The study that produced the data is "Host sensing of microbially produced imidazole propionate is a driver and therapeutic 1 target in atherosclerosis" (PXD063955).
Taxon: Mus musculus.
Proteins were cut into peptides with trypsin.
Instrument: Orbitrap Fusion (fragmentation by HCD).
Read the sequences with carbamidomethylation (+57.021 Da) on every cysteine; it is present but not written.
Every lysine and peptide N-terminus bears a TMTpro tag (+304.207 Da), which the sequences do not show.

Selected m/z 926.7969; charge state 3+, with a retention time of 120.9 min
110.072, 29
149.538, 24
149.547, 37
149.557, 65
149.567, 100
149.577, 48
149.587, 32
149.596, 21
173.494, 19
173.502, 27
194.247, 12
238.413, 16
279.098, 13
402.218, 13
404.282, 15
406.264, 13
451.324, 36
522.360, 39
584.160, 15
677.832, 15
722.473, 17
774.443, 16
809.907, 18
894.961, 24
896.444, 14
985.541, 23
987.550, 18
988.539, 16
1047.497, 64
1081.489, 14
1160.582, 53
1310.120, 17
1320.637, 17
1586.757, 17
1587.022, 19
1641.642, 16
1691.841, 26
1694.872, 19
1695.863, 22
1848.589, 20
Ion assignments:
y1	451.324
y2	522.360
y4	722.473
y13(2+)	809.907
b1	406.264
b6	1047.497
b7	1160.582
b9(2+)	677.832
imm. H	110.072
Peptide: TFSYDEIHGQDSGAEDSIAK [0.90]
PTMs: only the fixed ones
Cleavages seen: 7 of 19
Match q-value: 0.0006
Protein match: Chromosome-associated kinesin KIF4 (Kif4, P33174)